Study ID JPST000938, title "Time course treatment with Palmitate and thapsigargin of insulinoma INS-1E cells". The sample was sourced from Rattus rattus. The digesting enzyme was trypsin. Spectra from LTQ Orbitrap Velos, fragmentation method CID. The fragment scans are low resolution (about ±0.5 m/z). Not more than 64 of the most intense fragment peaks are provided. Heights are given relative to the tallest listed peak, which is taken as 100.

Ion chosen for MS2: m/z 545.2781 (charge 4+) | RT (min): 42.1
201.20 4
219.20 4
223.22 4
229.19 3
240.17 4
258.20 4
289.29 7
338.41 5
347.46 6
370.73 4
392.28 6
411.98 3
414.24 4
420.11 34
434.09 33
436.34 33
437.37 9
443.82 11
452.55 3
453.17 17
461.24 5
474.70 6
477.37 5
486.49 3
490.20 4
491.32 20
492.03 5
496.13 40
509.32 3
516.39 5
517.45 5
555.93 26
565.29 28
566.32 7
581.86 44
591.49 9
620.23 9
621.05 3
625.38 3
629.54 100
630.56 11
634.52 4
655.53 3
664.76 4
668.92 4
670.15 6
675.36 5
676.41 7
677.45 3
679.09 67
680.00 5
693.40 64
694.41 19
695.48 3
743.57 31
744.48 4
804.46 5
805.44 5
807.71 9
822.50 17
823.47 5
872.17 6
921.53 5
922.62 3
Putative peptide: [iTRAQ8plex]-EK[iTRAQ8plex]DEM[Oxidation]VEQEFNR, probability 99%
Share of listed intensity explained: 62%
Backbone bonds with an ion: 9 of 11
Protein: Lysine-specific histone demethylase (Kdm1a, A0ABK0LI04)
Position in protein: 373-384
Neutral mass: 2177.083 Da
Assignments:
201.20 4 unknown
219.20 4 unknown
223.22 4 unknown
229.19 3 unknown
240.17 4 unknown
258.20 4 unknown
289.29 7 y2+
338.41 5 unknown
347.46 6 unknown
370.73 4 unknown
392.28 6 unknown
411.98 3 unknown
414.24 4 unknown
420.11 34 unknown
434.09 33 b2++
436.34 33 y3+
437.37 9 y3+ isotope
443.82 11 unknown
452.55 3 unknown
453.17 17 unknown
461.24 5 unknown
474.70 6 unknown
477.37 5 unknown
486.49 3 unknown
490.20 4 unknown
491.32 20 b3++
492.03 5 unknown
496.13 40 unknown
509.32 3 unknown
516.39 5 unknown
517.45 5 unknown
555.93 26 b4++
565.29 28 y4+
566.32 7 y4+ isotope
581.86 44 unknown
591.49 9 unknown
620.23 9 unknown
621.05 3 unknown
625.38 3 unknown
629.54 100 b5++
630.56 11 unknown
634.52 4 unknown
655.53 3 unknown
664.76 4 unknown
668.92 4 unknown
670.15 6 unknown
675.36 5 y5-H2O+
676.41 7 y5-NH3+
677.45 3 y5-NH3+ isotope
679.09 67 b6++
680.00 5 unknown
693.40 64 y5+
694.41 19 y5+ isotope
695.48 3 unknown
743.57 31 b7++
744.48 4 unknown
804.46 5 y6-H2O+
805.44 5 unknown
807.71 9 b8++
822.50 17 y6+
823.47 5 y6+ isotope
872.17 6 b9++
921.53 5 y7+
922.62 3 y7+ isotope